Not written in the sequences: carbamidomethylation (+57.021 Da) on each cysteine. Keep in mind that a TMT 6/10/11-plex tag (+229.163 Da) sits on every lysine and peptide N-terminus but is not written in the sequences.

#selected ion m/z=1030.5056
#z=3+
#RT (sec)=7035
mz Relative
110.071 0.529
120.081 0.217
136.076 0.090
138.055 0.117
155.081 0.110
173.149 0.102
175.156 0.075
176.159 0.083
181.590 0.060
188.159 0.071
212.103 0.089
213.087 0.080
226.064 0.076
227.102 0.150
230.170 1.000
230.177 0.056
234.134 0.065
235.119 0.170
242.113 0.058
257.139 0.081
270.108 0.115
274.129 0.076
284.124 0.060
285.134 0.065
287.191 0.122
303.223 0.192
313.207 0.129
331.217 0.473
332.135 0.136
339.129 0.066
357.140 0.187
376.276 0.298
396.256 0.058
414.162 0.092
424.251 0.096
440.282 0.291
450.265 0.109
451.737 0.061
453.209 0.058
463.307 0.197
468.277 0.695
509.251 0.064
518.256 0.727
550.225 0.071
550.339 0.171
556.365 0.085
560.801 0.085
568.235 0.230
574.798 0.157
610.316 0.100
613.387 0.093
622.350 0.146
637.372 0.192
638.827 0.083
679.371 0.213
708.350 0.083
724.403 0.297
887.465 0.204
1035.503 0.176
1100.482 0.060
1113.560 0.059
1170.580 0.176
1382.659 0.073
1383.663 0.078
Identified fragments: y1 +K at 376.276 | y2 +S at 463.307 | y3 +S at 550.339 | y4 +S at 637.372 | y5 +S at 724.403 | y6 +Y at 887.465 | y8 +PE at 1113.560 | y9 +G at 1170.580 | y11 +PD at 1382.659 | b1 +T at 331.217 | b2 +H at 468.277 | b4 +PG at 622.350 | b5 +G at 679.371 | b9 at 1035.503 | b9++ at 518.256 | b10++ +L at 574.798 | b11++ +A at 610.316 | b12++ +G at 638.827 | b2-H2O at 450.265 | b8-H2O++ at 451.737 | b9-H2O++ at 509.251 | a1 at 303.223 | a2 at 440.282 | internal-PG at 155.081 | internal-PGG at 212.103 | internal-PD at 213.087 | internal-PE at 227.102 | internal-HP at 235.119 | internal-PGS at 242.113 | internal-FH-CO at 257.139 | internal-PDG at 270.108 | internal-GPE at 284.124 | internal-FH at 285.134 | internal-PGSD at 357.140 | internal-PGGPGS at 453.209 | imm H at 110.071 | imm F at 120.081 | imm Y at 136.076 | tag ion at 230.170 | y11 13C at 1383.663
Proposed peptides:
- THPGGPGSDLAGFFHPDGPEYSSSSK, probability 0.99
Modified residues: only the fixed ones | Calculated monoisotopic mass: 3088.4932 Da | Precursor neutral mass: 3088.495 Da

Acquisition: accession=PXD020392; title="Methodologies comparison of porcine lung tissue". The material is from Sus scrofa domesticus. The sample was digested using trypsin. Note that the data were acquired on Orbitrap Fusion Lumos with HCD fragmentation.